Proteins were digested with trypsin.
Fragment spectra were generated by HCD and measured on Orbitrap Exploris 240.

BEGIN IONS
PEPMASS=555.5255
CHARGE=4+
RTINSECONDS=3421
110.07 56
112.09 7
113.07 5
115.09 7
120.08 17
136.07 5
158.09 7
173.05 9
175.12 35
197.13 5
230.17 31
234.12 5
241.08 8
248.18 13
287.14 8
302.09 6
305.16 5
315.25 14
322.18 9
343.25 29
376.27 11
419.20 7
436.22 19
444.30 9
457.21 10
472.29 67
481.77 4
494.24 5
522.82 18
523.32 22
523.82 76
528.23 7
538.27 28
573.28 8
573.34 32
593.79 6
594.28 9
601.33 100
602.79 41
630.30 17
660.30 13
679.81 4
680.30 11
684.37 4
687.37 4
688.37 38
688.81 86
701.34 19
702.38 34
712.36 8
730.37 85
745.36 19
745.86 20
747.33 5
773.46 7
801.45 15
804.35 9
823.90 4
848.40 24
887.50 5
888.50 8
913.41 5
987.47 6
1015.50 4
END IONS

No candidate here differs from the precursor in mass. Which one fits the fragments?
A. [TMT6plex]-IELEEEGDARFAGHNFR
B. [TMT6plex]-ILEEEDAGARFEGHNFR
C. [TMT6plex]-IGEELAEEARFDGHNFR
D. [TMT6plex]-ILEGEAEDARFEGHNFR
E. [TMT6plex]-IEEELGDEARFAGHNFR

Answer E: [TMT6plex]-IEEELGDEARFAGHNFR. Match counts for b and y ions: 13 for A, 9 for B, 8 for C, 8 for D and 19 for E.

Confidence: confident, 99%
Annotated peaks:
y1: 175.12
y2: 322.18
y3: 436.22
y4: 573.28
y4^2+: 287.14
y5: 630.30
y6: 701.34
y7: 848.40
y9^2+: 538.27
y10^2+: 602.79
y11^2+: 660.30
y12^2+: 688.81
y13^2+: 745.36
b1: 343.25
b2: 472.29
b3: 601.33
b4: 730.37
b7: 1015.50
b13^2+: 823.90
y1-NH3: 158.09
y2-NH3: 305.16
y3-NH3: 419.20
y8-NH3: 987.47
y8-NH3^2+: 494.24
y10-H2O^2+: 593.79
y10-NH3^2+: 594.28
y12-H2O^2+: 679.81
y12-NH3^2+: 680.30
b4-H2O: 712.36
a1: 315.25
a2: 444.30
a3: 573.34
a4: 702.38
internal GD: 173.05
internal GDE: 302.09
imm. H: 110.07
imm. R-NH3: 112.09
imm. F: 120.08
tag ion: 230.17
y13^2+ 13C: 745.86